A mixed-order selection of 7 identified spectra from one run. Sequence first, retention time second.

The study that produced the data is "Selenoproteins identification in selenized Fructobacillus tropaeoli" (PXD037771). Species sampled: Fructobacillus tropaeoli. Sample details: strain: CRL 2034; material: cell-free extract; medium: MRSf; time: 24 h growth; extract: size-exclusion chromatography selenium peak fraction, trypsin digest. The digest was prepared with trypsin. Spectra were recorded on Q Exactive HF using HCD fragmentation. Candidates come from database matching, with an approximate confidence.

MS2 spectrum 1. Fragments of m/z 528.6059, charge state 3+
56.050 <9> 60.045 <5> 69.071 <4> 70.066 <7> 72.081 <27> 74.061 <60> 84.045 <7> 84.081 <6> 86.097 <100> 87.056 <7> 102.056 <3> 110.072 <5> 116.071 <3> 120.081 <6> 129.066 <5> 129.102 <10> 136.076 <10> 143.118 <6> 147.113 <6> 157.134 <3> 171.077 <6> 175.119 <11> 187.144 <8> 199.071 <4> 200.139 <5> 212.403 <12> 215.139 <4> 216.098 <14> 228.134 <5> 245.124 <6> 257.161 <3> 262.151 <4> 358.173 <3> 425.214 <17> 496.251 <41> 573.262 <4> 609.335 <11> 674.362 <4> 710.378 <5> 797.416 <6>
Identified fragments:
- y1 +R, 175.12
- y2 +S, 262.15
- y3 +Y, 425.21
- y4 +A, 496.25
- y5 +I, 609.34
- y6 +T, 710.38
- y7 +S, 797.42
- b2 +TN, 216.10
- b6, 573.26
- y2-NH3, 245.12
- b2-NH3, 199.07
- a1, 74.06
- internal LT-CO, 187.14
- internal NL-CO, 200.14
- internal LT, 215.14
- internal NL, 228.13
- internal NSGV, 358.17
- S immonium, 60.05
- V immonium, 72.08
- L/I immonium, 86.10
- N immonium, 87.06
- Y immonium, 136.08
Interpretation: TNSGVNLTSTIAYSR
Certainty: 99%
Eluted at 44.1 min

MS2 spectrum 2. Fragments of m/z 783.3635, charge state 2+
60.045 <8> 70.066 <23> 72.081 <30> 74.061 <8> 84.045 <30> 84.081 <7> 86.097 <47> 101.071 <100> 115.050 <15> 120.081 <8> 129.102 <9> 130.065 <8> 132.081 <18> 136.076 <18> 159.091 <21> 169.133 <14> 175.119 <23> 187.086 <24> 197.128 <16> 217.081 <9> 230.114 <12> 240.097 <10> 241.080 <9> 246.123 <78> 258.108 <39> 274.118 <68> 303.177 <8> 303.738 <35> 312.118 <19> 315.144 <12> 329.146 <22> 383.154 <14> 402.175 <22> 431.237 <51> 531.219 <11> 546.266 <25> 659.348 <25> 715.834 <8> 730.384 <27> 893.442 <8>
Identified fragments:
- y1 +R, 175.12
- y2 +Q, 303.18
- y3 +Q, 431.24
- y4 +D, 546.27
- y5 +L, 659.35
- y6 +A, 730.38
- y7 +Y, 893.44
- b2 +SW, 274.12
- b3 +Q, 402.18
- b4 +E, 531.22
- a1, 60.05
- a2, 246.12
- internal QE-CO, 230.11
- internal QE-H2O, 240.10
- internal QE, 258.11
- internal WQ, 315.14
- internal QEA, 329.15
- E-H2O immonium, 84.05
- L/I immonium, 86.10
- Q immonium, 101.07
- Y immonium, 136.08
- W immonium, 159.09
Interpretation: SWQEAAYALDQQR
Certainty: 90%
Eluted at 47.8 min

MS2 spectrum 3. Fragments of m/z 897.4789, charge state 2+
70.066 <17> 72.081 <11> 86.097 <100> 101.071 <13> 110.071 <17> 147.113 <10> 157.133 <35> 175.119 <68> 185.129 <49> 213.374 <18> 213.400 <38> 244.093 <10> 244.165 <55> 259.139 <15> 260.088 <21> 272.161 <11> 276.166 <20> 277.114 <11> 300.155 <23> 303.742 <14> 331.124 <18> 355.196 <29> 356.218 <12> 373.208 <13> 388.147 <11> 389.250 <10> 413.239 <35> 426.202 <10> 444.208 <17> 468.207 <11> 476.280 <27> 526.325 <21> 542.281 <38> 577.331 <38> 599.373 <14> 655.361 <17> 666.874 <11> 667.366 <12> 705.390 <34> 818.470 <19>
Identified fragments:
- y1 +R, 175.12
- y2 +T, 276.17
- y3 +L, 389.25
- y4 +S, 476.28
- y5 +T, 577.33
- y6 +Q, 705.39
- y7 +L, 818.47
- b2 +IA, 185.13
- b3 +S, 272.16
- b5 +GD, 444.21
- y2-NH3, 259.14
- y12-H2O 2+, 666.87
- y12-NH3 2+, 667.37
- b5-H2O, 426.20
- a2, 157.13
- a3, 244.17
- internal DQ, 244.09
- internal SGD, 260.09
- internal ASGD, 331.12
- internal SGDQ, 388.15
- P immonium, 70.07
- L/I immonium, 86.10
- Q immonium, 101.07
- H immonium, 110.07
Interpretation: IASGDQGPLHLQTSLTR
Certainty: 99%
Eluted at 43.6 min

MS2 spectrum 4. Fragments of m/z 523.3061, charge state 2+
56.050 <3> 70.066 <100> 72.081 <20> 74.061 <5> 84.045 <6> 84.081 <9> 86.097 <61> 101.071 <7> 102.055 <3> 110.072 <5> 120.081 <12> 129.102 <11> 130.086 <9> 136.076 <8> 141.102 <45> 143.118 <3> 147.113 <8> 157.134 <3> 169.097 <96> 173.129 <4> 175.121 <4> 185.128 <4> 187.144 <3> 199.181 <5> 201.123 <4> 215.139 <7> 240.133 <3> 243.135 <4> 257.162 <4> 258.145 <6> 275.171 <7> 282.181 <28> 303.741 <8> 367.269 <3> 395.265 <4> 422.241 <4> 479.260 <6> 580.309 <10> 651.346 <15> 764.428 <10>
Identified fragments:
- y1 +K, 147.11
- y2 +Q, 275.17
- y3 +F, 422.24
- y4 +G, 479.26
- y5 +T, 580.31
- y6 +A, 651.35
- y7 +L, 764.43
- b2 +PA, 169.10
- b3 +I, 282.18
- b4 +L, 395.27
- y1-H2O, 129.10
- y1-NH3, 130.09
- y2-H2O, 257.16
- y2-NH3, 258.15
- a2, 141.10
- a4, 367.27
- internal AI-CO, 157.13
- internal AI, 185.13
- P immonium, 70.07
- T immonium, 74.06
- Q-NH3 immonium, 84.05
- K-NH3 immonium, 84.08
- L/I immonium, 86.10
- Q immonium, 101.07
- F immonium, 120.08
Interpretation: PAILATGFQK
Certainty: 99%
Eluted at 44.1 min

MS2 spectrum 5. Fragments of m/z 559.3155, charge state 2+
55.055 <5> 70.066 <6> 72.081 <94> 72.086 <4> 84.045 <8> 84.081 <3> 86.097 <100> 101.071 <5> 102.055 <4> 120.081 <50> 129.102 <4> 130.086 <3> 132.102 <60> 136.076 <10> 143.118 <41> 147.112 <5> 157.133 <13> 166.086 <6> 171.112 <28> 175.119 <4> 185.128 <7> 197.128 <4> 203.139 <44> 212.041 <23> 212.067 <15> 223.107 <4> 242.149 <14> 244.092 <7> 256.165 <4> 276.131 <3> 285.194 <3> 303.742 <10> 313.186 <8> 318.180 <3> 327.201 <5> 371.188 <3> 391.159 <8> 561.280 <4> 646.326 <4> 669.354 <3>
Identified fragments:
- y1 +L, 132.10
- y2 +A, 203.14
- b2 +AV, 171.11
- b3 +A, 242.15
- b4 +A, 313.19
- b7 +LDQ, 669.35
- y2-H2O, 185.13
- a2, 143.12
- a4, 285.19
- internal DQ, 244.09
- internal AAL, 256.17
- internal QF, 276.13
- internal FVA, 318.18
- internal DQF, 391.16
- V immonium, 72.08
- Q-NH3 immonium, 84.05
- L/I immonium, 86.10
- Q immonium, 101.07
- F immonium, 120.08
Interpretation: AVAALDQFVAL
Certainty: 99%
Eluted at 70.8 min

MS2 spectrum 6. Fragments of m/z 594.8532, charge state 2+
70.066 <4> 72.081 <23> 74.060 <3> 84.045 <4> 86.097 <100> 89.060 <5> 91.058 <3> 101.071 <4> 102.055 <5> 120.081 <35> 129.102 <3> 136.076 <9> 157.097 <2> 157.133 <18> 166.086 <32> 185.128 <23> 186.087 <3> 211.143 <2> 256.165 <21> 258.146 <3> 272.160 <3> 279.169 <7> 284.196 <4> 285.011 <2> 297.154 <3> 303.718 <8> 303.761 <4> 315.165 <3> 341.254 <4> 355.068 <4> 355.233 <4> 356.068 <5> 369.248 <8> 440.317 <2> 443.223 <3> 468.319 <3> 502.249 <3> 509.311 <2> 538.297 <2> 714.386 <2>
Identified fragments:
- y1 +F, 166.09
- y2 +L, 279.17
- b2 +AL, 185.13
- b3 +A, 256.17
- b4 +L, 369.25
- b5 +V, 468.32
- a2, 157.13
- a4, 341.25
- internal VG-CO, 129.10
- internal VG, 157.10
- internal GAG, 186.09
- internal VSA, 258.15
- internal SAL, 272.16
- internal ALV, 284.20
- internal AGVS, 315.17
- V immonium, 72.08
- L/I immonium, 86.10
- F immonium, 120.08
Interpretation: ALALVGAGVSALF
Certainty: 99%
Eluted at 78.4 min

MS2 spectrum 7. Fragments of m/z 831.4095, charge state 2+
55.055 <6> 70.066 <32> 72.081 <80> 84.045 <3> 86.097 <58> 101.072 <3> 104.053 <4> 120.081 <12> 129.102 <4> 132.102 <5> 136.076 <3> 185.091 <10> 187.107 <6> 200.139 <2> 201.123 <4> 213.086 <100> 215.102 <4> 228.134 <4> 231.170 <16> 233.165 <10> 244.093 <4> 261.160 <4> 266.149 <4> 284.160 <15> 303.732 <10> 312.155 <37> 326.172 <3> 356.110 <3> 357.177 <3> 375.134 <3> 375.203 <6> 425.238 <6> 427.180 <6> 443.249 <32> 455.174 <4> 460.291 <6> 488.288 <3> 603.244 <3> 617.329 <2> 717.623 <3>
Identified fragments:
- y1 +L, 132.10
- y2 +V, 231.17
- y4 +PD, 443.25
- b2 +FL, 261.16
- b4 +GG, 375.20
- b5 +I, 488.29
- b6 +E, 617.33
- y4-H2O, 425.24
- a2, 233.17
- a5, 460.29
- internal PD-CO, 185.09
- internal DV-CO, 187.11
- internal PD, 213.09
- internal DV, 215.10
- internal LGG, 228.13
- internal QD, 244.09
- internal PDV, 312.16
- internal DLP, 326.17
- internal QDL, 357.18
- internal DMQ, 375.13
- P immonium, 70.07
- V immonium, 72.08
- E-H2O immonium, 84.05
- L/I immonium, 86.10
- Q immonium, 101.07
- M immonium, 104.05
- F immonium, 120.08
Interpretation: FLGGIEDMQDLPDVL
Certainty: 99%
Eluted at 79.4 min